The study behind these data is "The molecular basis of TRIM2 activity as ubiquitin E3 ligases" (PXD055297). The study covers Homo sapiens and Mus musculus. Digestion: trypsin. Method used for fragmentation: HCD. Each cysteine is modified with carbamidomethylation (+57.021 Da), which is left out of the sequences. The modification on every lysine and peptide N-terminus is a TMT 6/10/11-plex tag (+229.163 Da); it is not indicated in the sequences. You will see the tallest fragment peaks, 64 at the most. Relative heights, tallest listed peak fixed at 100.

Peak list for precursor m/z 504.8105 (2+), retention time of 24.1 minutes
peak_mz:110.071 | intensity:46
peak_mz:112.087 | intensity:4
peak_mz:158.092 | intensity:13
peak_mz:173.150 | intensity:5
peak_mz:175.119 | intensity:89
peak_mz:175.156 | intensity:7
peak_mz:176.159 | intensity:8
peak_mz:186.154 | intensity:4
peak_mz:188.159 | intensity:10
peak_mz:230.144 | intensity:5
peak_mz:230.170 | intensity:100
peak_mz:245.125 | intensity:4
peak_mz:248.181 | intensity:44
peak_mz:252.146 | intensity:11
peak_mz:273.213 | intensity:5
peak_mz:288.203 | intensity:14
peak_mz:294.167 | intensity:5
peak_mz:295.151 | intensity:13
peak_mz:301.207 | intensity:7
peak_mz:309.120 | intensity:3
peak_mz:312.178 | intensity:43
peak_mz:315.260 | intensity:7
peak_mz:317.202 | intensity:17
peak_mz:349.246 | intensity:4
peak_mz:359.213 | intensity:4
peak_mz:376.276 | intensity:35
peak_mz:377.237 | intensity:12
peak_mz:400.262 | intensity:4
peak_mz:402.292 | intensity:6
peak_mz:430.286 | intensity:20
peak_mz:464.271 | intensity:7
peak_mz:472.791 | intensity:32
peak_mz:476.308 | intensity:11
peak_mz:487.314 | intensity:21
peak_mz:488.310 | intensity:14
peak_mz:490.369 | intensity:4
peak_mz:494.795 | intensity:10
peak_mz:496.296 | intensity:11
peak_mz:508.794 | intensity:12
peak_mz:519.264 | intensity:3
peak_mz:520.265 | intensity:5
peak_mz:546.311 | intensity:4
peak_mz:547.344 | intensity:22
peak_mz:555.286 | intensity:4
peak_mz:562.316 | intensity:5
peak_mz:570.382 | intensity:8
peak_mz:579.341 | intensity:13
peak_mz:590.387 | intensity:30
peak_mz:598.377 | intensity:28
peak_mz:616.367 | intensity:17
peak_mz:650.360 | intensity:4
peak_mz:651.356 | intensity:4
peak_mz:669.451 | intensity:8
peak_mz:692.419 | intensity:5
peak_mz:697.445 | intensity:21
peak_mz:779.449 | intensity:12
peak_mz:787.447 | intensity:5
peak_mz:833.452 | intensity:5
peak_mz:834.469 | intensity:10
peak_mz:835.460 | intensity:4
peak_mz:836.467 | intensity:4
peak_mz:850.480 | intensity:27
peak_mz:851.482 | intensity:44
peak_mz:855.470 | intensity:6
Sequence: SLPAVHR
Conf.: probable, 90%
Mods: only the fixed ones; Formula: C42[13C]4H78N13[15N]O11; Theoretical neutral mass: 1007.6079 Da; Share of listed intensity explained: 48%; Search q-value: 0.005; Protein: Tubulin-specific chaperone D (Tbcd, Q8BYA0); Protein positions: 42-48; Taxon: Mus musculus; Precursor neutral mass: 1007.606 Da; Order not shown by the fragments: P3-A4
Fragment assignments: {"y1 +R": 175.119, "y2 +H": 312.178, "y5 +PAV": 579.341, "y6 +L": 692.419, "b1 +S": 317.202, "b2 +L": 430.286, "b4 +PA": 598.377, "b5 +V": 697.445, "y1-NH3": 158.092, "y2-H2O": 294.167, "y2-NH3": 295.151, "y4-H2O": 464.271, "y5-NH3": 562.316, "a2": 402.292, "a4": 570.382, "a5": 669.451, "parent-NH3^2": 496.296, "imm. H": 110.071, "imm. R-NH3": 112.087, "whole tag": 230.170}